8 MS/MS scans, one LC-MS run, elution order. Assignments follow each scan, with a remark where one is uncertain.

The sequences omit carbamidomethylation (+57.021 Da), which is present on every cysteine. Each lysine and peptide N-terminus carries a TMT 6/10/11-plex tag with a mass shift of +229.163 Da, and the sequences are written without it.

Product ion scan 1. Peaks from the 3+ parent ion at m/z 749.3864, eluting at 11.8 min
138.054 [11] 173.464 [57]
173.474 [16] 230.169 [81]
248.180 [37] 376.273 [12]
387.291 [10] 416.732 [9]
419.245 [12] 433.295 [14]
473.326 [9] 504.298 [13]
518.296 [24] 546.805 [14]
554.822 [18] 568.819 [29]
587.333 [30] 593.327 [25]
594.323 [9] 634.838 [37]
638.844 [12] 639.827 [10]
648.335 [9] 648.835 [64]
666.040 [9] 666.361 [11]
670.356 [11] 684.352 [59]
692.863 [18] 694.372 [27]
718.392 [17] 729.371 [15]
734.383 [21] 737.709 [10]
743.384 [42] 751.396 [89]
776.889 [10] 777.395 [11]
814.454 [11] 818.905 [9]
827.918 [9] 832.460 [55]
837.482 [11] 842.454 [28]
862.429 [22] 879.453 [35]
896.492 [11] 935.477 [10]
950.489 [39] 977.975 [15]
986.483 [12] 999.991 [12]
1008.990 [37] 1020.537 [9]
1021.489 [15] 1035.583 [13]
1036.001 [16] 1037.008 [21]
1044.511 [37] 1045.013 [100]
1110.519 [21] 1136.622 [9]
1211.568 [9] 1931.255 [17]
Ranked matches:
1. AGSAAPGTPGATGSTPEETK isolated at M+1 [possible]
Peak annotations: 230.169: cleaved tag; 376.273: y1; 416.732: y5^2; 587.333: b5; 743.384: p-NH3^3; 814.454: y5-H2O; 832.460: y5; 842.454: b8; 935.477: y18-H2O^2; 1020.537: y7

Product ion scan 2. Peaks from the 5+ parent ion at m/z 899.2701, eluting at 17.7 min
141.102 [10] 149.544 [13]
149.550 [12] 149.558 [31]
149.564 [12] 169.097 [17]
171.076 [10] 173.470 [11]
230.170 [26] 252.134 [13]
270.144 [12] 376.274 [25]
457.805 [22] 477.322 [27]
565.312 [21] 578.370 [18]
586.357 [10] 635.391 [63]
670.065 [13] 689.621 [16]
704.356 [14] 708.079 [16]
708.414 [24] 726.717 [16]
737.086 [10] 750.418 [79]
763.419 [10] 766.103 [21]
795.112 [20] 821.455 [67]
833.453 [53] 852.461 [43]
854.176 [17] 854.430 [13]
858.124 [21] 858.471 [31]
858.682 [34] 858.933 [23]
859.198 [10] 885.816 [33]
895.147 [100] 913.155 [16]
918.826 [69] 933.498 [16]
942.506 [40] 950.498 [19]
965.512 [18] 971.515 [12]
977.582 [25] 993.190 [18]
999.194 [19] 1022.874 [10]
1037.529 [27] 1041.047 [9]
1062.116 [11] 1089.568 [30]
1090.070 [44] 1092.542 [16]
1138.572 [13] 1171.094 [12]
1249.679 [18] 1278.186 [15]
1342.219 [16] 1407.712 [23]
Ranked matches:
1. VIKDQEVEIREPINSSSNGQAASTAPATTSEAN[Deamidated]GTTK isolated at M+2 [probable]
Peak annotations: 230.170: cleaved tag; 252.134: TAP-H2O internal; 270.144: TAP internal; 376.274: y1; 457.805: b4^2; 477.322: y2; 578.370: y3; 586.357: b6^2; 635.391: y4; 670.065: b13^3; 704.356: y12^2; 708.079: b14^3; 708.414: b14^3+i; 737.086: b15^3; 750.418: y5; 766.103: b16^3; 795.112: b17^3; 821.455: y6; 950.498: y7; 1037.529: y8; 1138.572: y9; 1407.712: y12

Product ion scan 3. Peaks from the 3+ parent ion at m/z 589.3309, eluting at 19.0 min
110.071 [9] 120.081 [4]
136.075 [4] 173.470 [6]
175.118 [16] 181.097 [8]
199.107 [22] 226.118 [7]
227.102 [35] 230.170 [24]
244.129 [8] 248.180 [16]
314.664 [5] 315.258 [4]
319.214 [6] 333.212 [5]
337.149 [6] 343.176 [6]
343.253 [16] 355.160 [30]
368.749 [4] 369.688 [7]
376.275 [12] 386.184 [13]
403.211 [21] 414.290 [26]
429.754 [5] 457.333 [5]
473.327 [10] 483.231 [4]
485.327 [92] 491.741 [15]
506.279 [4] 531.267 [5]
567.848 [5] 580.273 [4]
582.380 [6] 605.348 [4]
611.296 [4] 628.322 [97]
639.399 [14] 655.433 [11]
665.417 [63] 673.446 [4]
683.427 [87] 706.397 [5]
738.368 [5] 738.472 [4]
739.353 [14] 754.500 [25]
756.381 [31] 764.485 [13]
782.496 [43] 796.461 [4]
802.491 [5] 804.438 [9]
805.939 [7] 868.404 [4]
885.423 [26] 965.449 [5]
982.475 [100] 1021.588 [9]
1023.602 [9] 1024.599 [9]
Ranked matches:
1. LAAPTVPEQPQPMR isolated at M+2 [confident]
Peak annotations: 175.118: y1; 181.097: PT-H2O internal; 199.107: PT internal; 226.118: QP internal; 227.102: PE internal; 230.170: cleaved tag; 314.664: y5^2; 315.258: a1; 337.149: PEQ-H2O internal; 343.253: b1; 355.160: PEQ internal; 386.184: y3-NH3; 403.211: y3; 414.290: b2; 457.333: a3; 483.231: y8-NH3^2; 485.327: b3; 491.741: y8^2; 531.267: y4; 580.273: PEQPQ internal; 582.380: b4; 611.296: y5-NH3; 628.322: y5; 655.433: a5; 665.417: b5-H2O; 683.427: b5; 739.353: y6-NH3; 754.500: a6; 756.381: y6; 764.485: b6-H2O; 782.496: b6; 868.404: y7-NH3; 885.423: y7; 965.449: y8-NH3; 982.475: y8

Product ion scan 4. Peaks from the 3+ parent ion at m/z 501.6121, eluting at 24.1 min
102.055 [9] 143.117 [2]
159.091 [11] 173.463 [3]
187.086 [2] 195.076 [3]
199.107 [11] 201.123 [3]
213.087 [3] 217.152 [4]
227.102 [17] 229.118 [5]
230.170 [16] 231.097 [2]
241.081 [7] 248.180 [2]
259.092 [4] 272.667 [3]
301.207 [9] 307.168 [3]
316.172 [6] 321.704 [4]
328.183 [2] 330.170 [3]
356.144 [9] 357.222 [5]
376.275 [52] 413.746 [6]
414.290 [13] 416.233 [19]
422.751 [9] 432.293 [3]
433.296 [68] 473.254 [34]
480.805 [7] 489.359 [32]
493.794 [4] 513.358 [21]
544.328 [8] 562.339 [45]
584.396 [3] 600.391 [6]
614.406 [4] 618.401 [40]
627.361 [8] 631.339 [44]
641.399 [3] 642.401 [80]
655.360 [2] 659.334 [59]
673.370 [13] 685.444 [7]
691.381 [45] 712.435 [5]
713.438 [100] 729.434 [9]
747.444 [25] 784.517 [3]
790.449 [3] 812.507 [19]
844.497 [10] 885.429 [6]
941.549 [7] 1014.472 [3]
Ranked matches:
1. AN[Deamidated]GWPEELK [confident]
Peak annotations: 102.055: immonium E; 159.091: immonium W; 230.170: cleaved tag; 301.207: b1; 356.144: PEE internal; 376.275: y1; 413.746: y5-H2O^2; 416.233: b2; 422.751: y5^2; 473.254: b3; 489.359: y2; 600.391: y3-H2O; 618.401: y3; 631.339: a4; 659.334: b4; 729.434: y4-H2O; 747.444: y4; 844.497: y5; 885.429: b6; 1014.472: b7

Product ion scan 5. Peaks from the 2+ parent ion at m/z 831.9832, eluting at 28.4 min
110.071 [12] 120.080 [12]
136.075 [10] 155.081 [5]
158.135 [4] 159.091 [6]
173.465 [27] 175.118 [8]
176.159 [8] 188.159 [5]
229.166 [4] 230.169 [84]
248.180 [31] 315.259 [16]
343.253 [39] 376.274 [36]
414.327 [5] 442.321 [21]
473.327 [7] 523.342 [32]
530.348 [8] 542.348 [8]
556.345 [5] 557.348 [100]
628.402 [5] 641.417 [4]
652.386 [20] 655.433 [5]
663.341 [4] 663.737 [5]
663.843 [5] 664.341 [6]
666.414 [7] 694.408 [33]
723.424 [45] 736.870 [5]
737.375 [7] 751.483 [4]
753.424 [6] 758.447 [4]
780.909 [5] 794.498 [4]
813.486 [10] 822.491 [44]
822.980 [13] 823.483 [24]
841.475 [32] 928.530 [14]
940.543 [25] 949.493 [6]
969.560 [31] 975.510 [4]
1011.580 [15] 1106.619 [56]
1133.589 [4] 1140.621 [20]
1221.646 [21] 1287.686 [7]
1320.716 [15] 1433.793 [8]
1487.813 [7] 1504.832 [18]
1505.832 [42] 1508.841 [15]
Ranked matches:
1. LVN[Deamidated]HFVAEFK [confident]
Peak annotations: 110.071: immonium H; 120.080: immonium F; 230.169: cleaved tag; 315.259: a1; 343.253: b1; 376.274: y1; 414.327: a2; 442.321: b2; 523.342: y2; 557.348: b3; 652.386: y3; 666.414: a4; 694.408: b4; 723.424: y4; 813.486: a5; 822.491: y5; 822.980: p-H2O^2; 823.483: p-H2O^2+i; 841.475: b5; 940.543: b6; 969.560: y6; 1011.580: b7; 1106.619: y7; 1140.621: b8; 1221.646: y8; 1287.686: b9; 1320.716: y9

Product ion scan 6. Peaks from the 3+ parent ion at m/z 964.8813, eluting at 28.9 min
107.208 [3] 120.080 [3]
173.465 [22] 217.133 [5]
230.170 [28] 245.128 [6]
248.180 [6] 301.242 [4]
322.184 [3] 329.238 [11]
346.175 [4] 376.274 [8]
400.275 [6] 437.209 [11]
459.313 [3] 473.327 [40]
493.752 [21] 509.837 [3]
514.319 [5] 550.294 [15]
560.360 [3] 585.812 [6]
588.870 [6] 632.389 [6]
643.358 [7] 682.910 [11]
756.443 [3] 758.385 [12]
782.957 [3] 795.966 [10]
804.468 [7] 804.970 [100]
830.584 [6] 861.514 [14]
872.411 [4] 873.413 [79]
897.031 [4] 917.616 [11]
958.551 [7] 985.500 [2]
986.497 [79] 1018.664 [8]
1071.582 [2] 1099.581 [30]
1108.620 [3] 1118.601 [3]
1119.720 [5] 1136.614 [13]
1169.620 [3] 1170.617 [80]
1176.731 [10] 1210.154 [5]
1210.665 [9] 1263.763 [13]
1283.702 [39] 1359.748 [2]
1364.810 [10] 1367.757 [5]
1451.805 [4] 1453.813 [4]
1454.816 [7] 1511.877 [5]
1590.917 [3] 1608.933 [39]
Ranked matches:
1. VANEDDLLAIPFTSGTTSKPK isolated at M+1 [confident]
Peak annotations: 120.080: immonium F; 217.133: PF-CO internal; 230.170: cleaved tag; 245.128: PF internal; 301.242: a1; 329.238: b1; 346.175: PFT internal; 376.274: y1; 400.275: b2; 459.313: y4^2; 473.327: y2; 509.837: y5^2; 514.319: b3; 560.360: y6^2; 588.870: y7^2; 632.389: y8^2; 643.358: b4; 682.910: y9^2; 756.443: y10^2; 758.385: b5; 795.966: y11-H2O^2; 804.970: y11^2; 830.584: y3; 861.514: y12^2; 873.413: b6; 897.031: y13^2; 917.616: y4; 958.551: p-H2O^3; 986.497: b7; 1018.664: y5; 1071.582: a8; 1099.581: b8; 1119.720: y6; 1170.617: b9; 1176.731: y7; 1210.154: b19^2; 1210.665: b19^2+i; 1263.763: y8; 1283.702: b10; 1364.810: y9; 1511.877: y10; 1590.917: y11-H2O; 1608.933: y11

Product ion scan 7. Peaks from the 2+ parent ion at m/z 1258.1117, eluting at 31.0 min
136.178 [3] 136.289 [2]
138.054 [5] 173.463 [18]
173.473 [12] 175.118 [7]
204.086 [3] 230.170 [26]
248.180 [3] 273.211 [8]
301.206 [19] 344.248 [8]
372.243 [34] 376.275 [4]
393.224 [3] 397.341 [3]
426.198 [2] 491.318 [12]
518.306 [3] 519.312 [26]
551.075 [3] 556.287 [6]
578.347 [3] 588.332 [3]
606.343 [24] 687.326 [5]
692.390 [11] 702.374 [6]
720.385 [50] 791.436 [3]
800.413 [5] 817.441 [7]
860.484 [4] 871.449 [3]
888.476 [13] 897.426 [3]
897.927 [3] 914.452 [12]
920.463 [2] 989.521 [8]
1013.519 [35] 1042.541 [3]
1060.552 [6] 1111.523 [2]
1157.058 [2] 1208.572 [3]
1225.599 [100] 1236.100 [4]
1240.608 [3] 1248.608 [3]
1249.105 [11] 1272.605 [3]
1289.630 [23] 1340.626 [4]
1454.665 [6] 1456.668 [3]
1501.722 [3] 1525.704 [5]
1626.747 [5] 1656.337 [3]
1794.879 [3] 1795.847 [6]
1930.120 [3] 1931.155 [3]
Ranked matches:
1. AAFSNPATANDPDVNLMYFAR isolated at M+1 [confident]
Peak annotations: 175.118: y1; 230.170: cleaved tag; 273.211: a1; 301.206: b1; 344.248: a2; 372.243: b2; 393.224: y3; 426.198: PDVN internal; 491.318: a3; 519.312: b3; 556.287: y4; 578.347: a4; 588.332: b4-H2O; 606.343: b4; 687.326: y5; 692.390: a5; 702.374: b5-H2O; 720.385: b5; 800.413: y6; 817.441: b6; 860.484: a7; 871.449: b7-NH3; 888.476: b7; 897.426: y7-NH3; 897.927: y16^2; 914.452: y7; 989.521: b8; 1013.519: y8; 1042.541: b9-H2O; 1060.552: b9; 1111.523: y9-NH3; 1208.572: y10-NH3; 1225.599: y10; 1248.608: p-H2O^2; 1249.105: p-NH3^2; 1272.605: b11-NH3; 1289.630: b11; 1340.626: y11; 1454.665: y12; 1525.704: y13; 1626.747: y14

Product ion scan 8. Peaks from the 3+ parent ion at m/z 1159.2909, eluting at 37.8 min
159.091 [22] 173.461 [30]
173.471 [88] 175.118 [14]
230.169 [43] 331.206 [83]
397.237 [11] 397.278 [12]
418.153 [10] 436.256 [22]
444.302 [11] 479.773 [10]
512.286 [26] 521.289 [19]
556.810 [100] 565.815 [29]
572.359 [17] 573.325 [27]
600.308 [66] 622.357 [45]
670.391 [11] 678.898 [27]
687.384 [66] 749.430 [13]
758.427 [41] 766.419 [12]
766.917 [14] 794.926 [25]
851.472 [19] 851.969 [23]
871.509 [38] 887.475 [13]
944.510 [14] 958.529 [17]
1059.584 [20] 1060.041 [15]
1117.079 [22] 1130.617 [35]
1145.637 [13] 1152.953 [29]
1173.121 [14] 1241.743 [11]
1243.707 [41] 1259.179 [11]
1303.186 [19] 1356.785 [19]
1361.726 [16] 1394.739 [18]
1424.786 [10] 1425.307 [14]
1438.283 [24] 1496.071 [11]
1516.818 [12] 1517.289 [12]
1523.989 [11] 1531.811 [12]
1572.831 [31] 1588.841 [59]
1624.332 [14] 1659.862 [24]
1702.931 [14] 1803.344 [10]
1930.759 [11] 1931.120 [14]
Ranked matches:
1. TLQDAISTALLCAWLGGLSESTKPGDVGR isolated at M+1 [confident]
Peak annotations: 159.091: immonium W; 175.118: y1; 230.169: cleaved tag; 331.206: y3; 418.153: CAW internal; 444.302: b2; 521.289: y8-NH3^2; 572.359: b3; 573.325: y9^2; 600.308: y6; 687.384: b4; 758.427: b5; 766.419: y13^2; 766.917: y13^2+i; 794.926: y14^2; 851.472: y15^2; 851.969: y15^2+i; 871.509: b6; 944.510: y16^2; 958.529: b7; 1059.584: b8; 1060.041: y18^2; 1130.617: b9; 1145.637: y9; 1152.953: p-H2O^3; 1173.121: y20^2; 1243.707: b10; 1259.179: y22^2; 1356.785: b11; 1361.726: y11; 1394.739: y25^2; 1438.283: b23^2; 1516.818: b12; 1531.811: y13; 1572.831: b26^2; 1588.841: y14

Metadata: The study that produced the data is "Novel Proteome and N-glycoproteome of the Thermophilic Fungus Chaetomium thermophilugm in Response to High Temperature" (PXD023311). Source species: Thermochaetoides thermophila. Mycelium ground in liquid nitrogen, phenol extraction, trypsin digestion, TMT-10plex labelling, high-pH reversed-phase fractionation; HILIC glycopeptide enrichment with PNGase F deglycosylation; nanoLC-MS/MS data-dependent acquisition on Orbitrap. Recorded for this sample: strain: CGMCC 3.17990; material: mycelium; medium: CCM medium; time: 3 days growth; temperature: 30, 50 and 55 °C mixed in one TMT set; fraction: 8. The protein sample was treated with trypsin for digestion. Mass spectrometer Q Exactive Plus, fragmentation HCD.